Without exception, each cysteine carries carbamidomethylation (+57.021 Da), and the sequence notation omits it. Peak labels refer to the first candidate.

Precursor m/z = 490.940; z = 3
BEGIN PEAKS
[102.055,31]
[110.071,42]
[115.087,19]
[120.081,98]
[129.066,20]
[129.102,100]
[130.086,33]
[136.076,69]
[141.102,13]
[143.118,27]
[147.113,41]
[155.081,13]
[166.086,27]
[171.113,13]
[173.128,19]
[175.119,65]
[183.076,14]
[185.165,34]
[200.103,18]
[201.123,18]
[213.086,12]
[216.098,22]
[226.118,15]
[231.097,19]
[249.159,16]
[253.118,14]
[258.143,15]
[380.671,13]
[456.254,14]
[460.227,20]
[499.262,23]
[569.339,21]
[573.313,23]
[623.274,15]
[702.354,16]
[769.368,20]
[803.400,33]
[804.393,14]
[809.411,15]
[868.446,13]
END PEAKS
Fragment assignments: 102.055 [Imm-E], 120.081 [b2-H2O++], 175.119 [y1], 456.254 [b4], 460.227 [y4], 569.339 [b5], 573.313 [y5], 702.354 [y6], 803.400 [y7]
Peptide call: KQAQLVTEINNGR
Match confidence: 0.99
PTMs: none; Monoisotopic mass: 1469.7950 Da; Explained intensity: 30%; Backbone bonds with an ion: 7 of 12; Source protein: Chloroplast light harvesting protein (PANT1444_LOCUS19398, A0A7S0I1R4)

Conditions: Organism: Phaeocystis antarctica. Proteolytic enzyme: trypsin. Acquisition instrument: Q Exactive.